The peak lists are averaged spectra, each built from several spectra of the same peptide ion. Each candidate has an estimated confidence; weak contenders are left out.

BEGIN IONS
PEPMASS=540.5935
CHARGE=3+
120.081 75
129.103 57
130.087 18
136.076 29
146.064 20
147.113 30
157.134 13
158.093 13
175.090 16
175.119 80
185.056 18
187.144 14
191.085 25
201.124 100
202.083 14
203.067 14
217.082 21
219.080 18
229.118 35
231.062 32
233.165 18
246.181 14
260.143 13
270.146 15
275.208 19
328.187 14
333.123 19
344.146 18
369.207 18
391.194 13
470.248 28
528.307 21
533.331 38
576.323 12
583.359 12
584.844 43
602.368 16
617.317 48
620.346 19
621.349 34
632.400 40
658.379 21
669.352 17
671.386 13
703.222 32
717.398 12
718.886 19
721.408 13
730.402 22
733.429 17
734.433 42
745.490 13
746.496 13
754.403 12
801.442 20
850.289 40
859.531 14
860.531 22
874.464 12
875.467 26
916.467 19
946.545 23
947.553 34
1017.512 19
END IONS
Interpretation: VETDSATDALFTGHR (0.99)
Calculated monoisotopic mass: 1618.7587 Da
Cleavages seen: 8 of 14
Taxon: Escherichia coli
Order not fixed by the main ion series: V1-E2, T3-A6, T12-H14
Labelled peaks: 120.081 (immonium F) | 158.093 (y1-NH3) | 175.119 (y1) | 201.124 (a2) | 229.118 (b2) | 470.248 (y4) | 617.317 (y5) | 730.402 (y6) | 801.442 (y7) | 916.467 (y8) | 1017.512 (y9)

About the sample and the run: Species: Escherichia coli. Peptide fragmentation: HCD.